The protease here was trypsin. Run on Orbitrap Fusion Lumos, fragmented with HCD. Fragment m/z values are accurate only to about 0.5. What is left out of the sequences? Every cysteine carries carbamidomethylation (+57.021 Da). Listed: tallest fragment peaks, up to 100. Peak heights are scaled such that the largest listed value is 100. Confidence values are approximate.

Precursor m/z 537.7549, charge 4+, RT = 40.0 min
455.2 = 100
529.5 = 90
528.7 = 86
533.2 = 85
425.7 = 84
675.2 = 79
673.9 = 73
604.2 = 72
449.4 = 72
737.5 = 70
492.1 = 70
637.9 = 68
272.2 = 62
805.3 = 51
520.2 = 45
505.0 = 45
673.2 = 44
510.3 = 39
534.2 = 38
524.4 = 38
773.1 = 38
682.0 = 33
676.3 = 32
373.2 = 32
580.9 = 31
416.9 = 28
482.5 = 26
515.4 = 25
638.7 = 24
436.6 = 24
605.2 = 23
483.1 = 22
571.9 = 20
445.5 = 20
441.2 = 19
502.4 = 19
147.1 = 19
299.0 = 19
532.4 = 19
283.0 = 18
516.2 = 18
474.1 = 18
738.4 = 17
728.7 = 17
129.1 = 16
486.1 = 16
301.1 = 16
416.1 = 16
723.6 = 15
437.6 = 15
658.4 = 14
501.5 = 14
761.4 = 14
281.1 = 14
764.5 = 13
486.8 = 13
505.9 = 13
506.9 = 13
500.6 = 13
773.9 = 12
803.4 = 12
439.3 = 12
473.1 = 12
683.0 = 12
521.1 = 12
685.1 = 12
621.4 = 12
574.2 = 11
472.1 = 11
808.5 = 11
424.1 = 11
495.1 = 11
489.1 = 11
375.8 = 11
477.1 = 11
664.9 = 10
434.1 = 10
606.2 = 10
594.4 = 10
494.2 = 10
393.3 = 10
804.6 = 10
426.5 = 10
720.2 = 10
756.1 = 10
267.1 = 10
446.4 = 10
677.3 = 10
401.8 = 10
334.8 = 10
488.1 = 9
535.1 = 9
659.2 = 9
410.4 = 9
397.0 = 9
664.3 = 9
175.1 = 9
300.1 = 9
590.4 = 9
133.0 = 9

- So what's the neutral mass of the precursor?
  2146.990 Da. Working: subtract the proton mass 1.00728 from the m/z, then multiply by 4.

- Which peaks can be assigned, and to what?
  533.2 -> y4, 425.7 -> b11^3+, 675.2 -> y6, 604.2 -> y5, 449.4 -> b12^3+, 737.5 -> b13^2+, 492.1 -> b13^3+, 637.9 -> b11^2+, 272.2 -> y2, 673.2 -> b12^2+, 534.2 -> y4 M+1, 524.4 -> b9^2+, 773.1 -> b14^2+, 676.3 -> y6 M+1, 373.2 -> y3, 580.9 -> b10^2+, 605.2 -> y5 M+1, 803.4 -> y7, 808.5 -> b15^2+, 175.1 -> y1

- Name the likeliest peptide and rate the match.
  ASHEEERAHLNAQAACTPR
Confidence: very high

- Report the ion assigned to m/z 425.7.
  The signal at m/z 425.7 is annotated b11^3+: the first 11 residues (ASHEEERAHLN), charge 3+.

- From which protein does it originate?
  Nestin (Nes, Q6P5H2), residues 142 to 160.